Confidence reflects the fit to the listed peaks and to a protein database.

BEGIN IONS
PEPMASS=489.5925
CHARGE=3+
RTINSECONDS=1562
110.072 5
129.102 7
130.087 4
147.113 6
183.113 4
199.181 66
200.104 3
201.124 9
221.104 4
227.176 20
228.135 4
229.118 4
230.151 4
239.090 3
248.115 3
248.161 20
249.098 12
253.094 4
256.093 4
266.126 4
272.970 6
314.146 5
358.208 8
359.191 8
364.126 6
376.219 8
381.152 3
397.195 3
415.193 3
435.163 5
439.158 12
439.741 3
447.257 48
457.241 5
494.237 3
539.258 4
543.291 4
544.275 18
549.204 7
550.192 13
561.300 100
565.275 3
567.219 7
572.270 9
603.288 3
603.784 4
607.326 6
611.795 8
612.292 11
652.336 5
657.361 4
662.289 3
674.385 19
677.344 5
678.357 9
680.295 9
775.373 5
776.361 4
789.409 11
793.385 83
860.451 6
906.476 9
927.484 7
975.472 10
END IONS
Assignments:
561.30  y(5)+
793.39  b(7)+
199.18  a(2)+
447.26  y(4)+
227.18  b(2)+
248.16  y(2)+
674.39  y(6)+
544.28  y(5)-NH3+
439.16  internal-HDAD
612.29  y(11)-NH3++
789.41  y(7)+
975.47  y(9)+
201.12  internal-DI-CO
678.36  b(6)+
906.48  b(8)+
611.80  y(11)-H2O++
358.21  y(3)-H2O+
376.22  y(3)+
359.19  y(3)-NH3+
129.10  y(1)-H2O+
860.45  y(8)+
147.11  y(1)+
607.33  b(5)+
110.07  H immonium
314.15  internal-NAQ
677.34  y(12)++
775.37  b(7)-H2O+
776.36  b(7)-NH3+
253.09  internal-HD
657.36  y(6)-NH3+
228.14  internal-IN
266.13  internal-QH
543.29  y(5)-H2O+
130.09  y(1)-NH3+
230.15  y(2)-H2O+
229.12  internal-DI
397.20  b(7)++
200.10  internal-AQ
415.19  internal-NAQT
494.24  internal-LQHD
381.15  internal-QHD
Putative peptide: LLQHDADINAQTK, probability 99%
Mods: none | Elemental formula: C62H103N19O22 | Precursor mass error: +2.2 ppm | Matched intensity: 82% | Backbone bonds with an ion: 11 of 12 | Stretches of unproven order: Q3-H4

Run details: Source organism: Homo sapiens. Fragmentation mode: HCD.